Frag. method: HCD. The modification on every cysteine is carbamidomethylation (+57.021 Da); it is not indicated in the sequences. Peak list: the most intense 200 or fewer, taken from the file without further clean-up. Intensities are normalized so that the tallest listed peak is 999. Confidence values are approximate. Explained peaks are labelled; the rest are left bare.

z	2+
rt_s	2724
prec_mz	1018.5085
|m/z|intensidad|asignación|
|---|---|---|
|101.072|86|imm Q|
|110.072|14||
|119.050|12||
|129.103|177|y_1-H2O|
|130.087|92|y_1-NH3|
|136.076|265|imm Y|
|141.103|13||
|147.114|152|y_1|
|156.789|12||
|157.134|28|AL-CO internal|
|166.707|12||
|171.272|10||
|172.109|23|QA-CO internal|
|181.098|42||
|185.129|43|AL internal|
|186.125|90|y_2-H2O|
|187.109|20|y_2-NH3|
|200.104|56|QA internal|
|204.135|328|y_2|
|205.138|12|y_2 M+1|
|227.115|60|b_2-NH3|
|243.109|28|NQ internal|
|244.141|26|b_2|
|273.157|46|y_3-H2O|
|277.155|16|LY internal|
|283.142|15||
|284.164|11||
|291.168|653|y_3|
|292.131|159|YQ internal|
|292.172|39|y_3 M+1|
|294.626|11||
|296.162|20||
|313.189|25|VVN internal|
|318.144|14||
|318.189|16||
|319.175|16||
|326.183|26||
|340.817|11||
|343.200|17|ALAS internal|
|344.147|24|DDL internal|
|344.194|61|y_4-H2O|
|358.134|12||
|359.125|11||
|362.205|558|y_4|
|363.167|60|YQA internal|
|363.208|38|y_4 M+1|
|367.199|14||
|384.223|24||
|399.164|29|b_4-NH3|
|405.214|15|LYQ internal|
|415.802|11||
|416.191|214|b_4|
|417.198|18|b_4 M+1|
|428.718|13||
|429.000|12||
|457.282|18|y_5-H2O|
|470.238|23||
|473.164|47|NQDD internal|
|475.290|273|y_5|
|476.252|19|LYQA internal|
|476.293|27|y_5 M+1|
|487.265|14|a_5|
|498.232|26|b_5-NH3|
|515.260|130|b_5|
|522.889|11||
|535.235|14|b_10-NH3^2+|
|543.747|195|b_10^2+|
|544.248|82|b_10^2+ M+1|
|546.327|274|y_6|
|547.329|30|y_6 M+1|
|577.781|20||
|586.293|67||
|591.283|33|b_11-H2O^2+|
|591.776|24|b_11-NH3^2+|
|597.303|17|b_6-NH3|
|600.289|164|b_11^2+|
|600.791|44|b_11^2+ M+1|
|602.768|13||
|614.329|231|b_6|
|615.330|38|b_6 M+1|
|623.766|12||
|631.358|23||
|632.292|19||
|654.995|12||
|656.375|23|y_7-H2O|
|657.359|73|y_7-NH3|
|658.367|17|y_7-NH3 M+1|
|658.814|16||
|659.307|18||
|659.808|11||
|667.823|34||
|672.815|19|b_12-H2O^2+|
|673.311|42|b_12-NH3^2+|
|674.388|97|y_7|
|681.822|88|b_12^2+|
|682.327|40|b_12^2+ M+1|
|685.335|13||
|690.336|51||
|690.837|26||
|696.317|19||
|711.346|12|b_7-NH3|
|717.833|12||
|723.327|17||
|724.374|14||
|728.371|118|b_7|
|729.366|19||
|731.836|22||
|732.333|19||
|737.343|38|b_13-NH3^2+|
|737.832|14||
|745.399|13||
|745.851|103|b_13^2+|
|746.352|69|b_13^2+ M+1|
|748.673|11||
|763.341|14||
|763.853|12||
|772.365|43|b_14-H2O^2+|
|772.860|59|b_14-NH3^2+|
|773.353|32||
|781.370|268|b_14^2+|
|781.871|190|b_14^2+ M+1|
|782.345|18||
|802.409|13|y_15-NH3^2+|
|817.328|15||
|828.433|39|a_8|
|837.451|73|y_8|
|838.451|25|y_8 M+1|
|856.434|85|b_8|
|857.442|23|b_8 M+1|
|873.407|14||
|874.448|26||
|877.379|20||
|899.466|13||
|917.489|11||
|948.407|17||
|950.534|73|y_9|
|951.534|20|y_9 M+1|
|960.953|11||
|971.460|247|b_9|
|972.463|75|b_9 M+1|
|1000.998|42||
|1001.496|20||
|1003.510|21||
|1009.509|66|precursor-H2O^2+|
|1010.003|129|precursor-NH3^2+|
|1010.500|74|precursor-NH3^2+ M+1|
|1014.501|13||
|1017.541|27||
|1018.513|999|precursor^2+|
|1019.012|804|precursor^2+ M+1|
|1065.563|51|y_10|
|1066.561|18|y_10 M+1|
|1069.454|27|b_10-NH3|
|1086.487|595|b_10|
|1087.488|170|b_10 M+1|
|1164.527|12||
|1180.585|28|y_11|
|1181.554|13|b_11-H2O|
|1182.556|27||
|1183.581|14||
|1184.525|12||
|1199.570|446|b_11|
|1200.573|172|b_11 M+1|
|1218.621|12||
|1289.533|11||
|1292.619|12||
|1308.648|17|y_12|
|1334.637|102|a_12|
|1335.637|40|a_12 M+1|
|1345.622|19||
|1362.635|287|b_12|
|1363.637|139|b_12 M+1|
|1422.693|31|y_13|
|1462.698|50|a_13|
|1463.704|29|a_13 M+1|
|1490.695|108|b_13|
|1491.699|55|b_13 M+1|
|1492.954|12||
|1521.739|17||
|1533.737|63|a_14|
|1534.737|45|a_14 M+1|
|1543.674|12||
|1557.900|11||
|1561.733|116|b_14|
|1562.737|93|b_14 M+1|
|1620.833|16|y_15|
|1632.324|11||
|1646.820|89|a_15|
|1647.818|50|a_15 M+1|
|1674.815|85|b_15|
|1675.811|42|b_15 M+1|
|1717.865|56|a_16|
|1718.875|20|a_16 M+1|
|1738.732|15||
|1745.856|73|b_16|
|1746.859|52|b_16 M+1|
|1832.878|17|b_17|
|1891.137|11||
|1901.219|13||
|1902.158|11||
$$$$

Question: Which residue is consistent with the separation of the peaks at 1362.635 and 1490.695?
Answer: A difference of 128.060 is observed; it matches glutamine (Q), residue mass 128.059.

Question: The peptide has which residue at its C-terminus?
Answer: Residue: lysine (K).

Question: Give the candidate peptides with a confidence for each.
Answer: SRGDVVNQDDLYQALASGK
Chance of being right: 99%

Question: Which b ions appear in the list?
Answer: b2, b4, b5, b6, b7, b8, b9, b10, b11, b12, b13, b14, b15, b16 and b17.